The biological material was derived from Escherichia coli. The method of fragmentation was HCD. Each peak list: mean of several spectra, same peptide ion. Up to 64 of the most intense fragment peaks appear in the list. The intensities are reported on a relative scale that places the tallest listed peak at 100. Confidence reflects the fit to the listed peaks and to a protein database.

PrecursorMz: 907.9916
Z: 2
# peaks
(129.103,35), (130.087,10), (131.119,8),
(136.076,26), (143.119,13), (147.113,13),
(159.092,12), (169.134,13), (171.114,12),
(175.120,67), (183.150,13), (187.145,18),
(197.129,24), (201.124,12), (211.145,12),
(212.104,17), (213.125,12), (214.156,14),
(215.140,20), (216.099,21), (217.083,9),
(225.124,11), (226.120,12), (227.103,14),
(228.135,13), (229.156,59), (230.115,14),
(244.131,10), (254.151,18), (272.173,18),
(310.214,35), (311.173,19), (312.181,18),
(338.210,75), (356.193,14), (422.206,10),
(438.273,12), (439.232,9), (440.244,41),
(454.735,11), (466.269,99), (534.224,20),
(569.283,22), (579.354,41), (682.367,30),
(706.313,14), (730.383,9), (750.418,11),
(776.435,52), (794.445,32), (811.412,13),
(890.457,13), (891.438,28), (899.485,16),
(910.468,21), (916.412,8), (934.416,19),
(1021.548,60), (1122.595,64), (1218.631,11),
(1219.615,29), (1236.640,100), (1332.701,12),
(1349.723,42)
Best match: Q[Gln->pyro-Glu]LIQLNTLPELEQHR (99%)
Modifications: cyclisation to pyroglutamate on Q1 | Residues the ladder does not order: Q1-L2, E12-Q13
Peak annotations: 1236.64: y10, 466.27: b4, 338.21: b3, 175.12: y1, 1122.60: y9, 1021.55: y8, 776.44: b7-H2O, 1349.72: y11, 579.35: b5, 310.21: a3, 794.45: b7, 682.37: y5, 1219.62: y10-NH3, 891.44: y7-NH3, 197.13: a2, 569.28: y4, 216.10: int NT, 215.14: int TL, 312.18: y2, 187.15: int TL-CO, 899.49: precursor-NH3^2, 227.10: int PE, 356.19: int QLN, 183.15: int LP-CO, 228.14: int LN, 890.46: y7-H2O, 811.41: y6, 438.27: a4, 1332.70: y11-NH3, 211.15: int LP, 225.12: b2, 1218.63: y10-H2O, 454.74: y7^2, 730.38: y12-H2O^2